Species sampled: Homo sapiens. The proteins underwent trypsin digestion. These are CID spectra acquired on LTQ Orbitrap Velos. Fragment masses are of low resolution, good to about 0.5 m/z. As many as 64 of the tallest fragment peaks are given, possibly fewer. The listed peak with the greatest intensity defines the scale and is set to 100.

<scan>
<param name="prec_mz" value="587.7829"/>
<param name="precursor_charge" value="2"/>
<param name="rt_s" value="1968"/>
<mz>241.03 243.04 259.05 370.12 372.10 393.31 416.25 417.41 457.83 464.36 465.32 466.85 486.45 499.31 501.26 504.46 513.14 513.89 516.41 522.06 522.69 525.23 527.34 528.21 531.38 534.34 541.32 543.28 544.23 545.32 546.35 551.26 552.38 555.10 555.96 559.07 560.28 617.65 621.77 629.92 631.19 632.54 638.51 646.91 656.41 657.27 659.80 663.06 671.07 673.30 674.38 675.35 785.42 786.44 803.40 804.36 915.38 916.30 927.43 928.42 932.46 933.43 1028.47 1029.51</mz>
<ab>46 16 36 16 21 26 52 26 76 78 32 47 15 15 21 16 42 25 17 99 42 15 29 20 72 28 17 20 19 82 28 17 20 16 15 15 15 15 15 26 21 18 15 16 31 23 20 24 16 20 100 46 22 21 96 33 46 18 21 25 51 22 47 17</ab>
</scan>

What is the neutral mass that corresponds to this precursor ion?
In daltons, 1173.551, from (m/z − 1.00728) × 2.

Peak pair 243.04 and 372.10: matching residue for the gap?
The step is 129.06; glutamate (E) has residue mass 129.04 and matches it.

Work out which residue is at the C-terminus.
K = lysine.

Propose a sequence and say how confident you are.
  KGGEEEPEATK (prob. 99%)

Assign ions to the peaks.
mz,ion
545.32,y5
674.38,y6
803.40,y7
932.46,y8
466.85,y8²⁺
243.04,b3
372.10,b4
501.26,b5
927.43,b9
464.36,b9²⁺
1028.47,b10
527.34,y5-H2O
785.42,y7-H2O
546.35,y5 13C
675.35,y6 13C
804.36,y7 13C
933.43,y8 13C
1029.51,b10 13C